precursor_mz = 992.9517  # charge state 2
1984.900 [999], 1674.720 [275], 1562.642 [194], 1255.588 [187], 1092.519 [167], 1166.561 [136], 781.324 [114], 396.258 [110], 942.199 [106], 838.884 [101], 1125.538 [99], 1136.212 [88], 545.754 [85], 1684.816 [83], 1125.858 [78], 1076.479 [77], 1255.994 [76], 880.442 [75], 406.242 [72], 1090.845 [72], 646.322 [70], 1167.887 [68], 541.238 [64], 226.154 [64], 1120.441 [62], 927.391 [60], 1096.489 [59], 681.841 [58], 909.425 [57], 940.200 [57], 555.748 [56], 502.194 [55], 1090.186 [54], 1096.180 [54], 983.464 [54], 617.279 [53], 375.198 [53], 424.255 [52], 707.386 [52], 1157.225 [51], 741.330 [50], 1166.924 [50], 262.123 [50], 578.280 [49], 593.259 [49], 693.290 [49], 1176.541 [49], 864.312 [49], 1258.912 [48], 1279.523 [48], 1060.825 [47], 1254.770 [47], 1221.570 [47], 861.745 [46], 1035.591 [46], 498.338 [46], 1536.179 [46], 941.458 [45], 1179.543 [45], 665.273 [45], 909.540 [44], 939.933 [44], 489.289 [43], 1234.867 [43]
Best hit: GPGVLPWGTLDEDDDEGGR (low)
Peaks accounted for:
| m/z | ion |
|---|---|
| 396.258 | a5+ |
| 406.242 | b5-H2O+ |
| 424.255 | b5+ |
| 707.386 | b7+ |
| 781.324 | y14++ |
| 1120.441 | y10+ |
| 1674.720 | y15+ |

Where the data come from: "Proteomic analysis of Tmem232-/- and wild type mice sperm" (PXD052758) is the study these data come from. The material is from Mus musculus. Conditions of this sample: material: sperm from caudal epididymis; time: 8 weeks old; multiplexed genotypes: Tmem232 knockout and wild type. Protein digestion was performed with trypsin. Mass spectrometer: timsTOF Pro. Where isotope peaks gave a fragment's charge, it was converted to its singly charged m/z.